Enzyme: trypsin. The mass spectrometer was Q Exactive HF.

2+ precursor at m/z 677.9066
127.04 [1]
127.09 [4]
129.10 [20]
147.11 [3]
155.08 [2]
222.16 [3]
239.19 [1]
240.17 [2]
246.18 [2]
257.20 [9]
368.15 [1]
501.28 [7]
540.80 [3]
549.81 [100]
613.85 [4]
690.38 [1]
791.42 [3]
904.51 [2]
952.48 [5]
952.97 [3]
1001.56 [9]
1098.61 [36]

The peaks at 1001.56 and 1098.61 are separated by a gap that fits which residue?
The spacing comes out at 97.05. That corresponds to proline (P), residue mass 97.05.

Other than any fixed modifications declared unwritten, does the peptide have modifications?
No.

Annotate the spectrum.
129.10: y1-18, 147.11: y1, 239.19: b2-18, 240.17: b2-17, 246.18: y2, 257.20: b2, 501.28: y9(2+), 540.80: y10-18(2+), 549.81: y10(2+), 613.85: y11(2+), 690.38: y6, 791.42: y7, 904.51: y8, 1001.56: y9, 1098.61: y10

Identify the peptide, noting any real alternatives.
KKPPLTSQQTVK
ID confidence: confident, 99%
Lower-ranked matches: -

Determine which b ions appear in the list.
b2.

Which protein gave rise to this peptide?
Dolichyl-diphosphooligosaccharide--protein glycosyltransferase subunit 2 (A0A7M7G6W1), residues 234 to 245.

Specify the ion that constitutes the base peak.
m/z 549.81, ion y10(2+), the last 10 residues (PPLTSQQTVK), charge 2+.

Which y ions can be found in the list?
y1, y2, y6, y7, y8, y9, y10 and y11.